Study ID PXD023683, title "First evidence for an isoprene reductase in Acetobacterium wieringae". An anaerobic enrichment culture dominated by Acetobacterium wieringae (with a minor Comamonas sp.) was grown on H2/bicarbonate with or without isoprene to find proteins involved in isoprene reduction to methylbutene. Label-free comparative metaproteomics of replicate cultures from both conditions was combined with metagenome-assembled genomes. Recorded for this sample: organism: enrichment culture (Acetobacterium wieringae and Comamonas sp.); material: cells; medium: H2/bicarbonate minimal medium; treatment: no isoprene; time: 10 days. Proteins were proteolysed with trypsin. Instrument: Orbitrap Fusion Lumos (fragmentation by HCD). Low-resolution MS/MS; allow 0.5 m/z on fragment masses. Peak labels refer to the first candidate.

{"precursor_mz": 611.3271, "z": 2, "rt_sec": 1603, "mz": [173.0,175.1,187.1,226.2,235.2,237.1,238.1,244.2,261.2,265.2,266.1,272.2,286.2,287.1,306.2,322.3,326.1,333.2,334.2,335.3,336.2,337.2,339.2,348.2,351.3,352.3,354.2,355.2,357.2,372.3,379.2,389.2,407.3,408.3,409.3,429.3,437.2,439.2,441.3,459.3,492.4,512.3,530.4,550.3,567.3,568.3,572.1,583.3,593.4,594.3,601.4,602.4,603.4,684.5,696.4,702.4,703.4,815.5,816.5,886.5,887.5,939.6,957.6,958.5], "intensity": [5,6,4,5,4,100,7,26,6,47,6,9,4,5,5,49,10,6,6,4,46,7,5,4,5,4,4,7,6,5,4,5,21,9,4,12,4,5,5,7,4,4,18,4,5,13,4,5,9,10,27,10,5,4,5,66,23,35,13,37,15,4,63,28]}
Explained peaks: y2 = 244.2 | y3 = 372.3 | y4 = 429.3 | y5 = 530.4 | y6 = 601.4 | y7 = 702.4 | y8 = 815.5 | y9 = 886.5 | y10 = 957.6 | b2 = 265.2 | b3 = 336.2 | b4 = 407.3 | y2-H2O = 226.2 | y3-H2O = 354.2 | y3-NH3 = 355.2 | y5-H2O = 512.3 | y6-H2O = 583.3 | y7-H2O = 684.5 | y10-H2O = 939.6 | b4-H2O = 389.2 | a2 = 237.1 | a4 = 379.2 | a5 = 492.4 | a6 = 593.4 | y7 M+1 = 703.4 | y8 M+1 = 816.5 | y9 M+1 = 887.5 | y10 M+1 = 958.5
Proposed peptide: TYAAITATGQPK, near certain
PTMs: none; Mass error: -0.4 ppm; Cleavages seen: 9 of 11; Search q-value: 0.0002; Residues whose order the peaks leave open: T1-Y2, P11-K12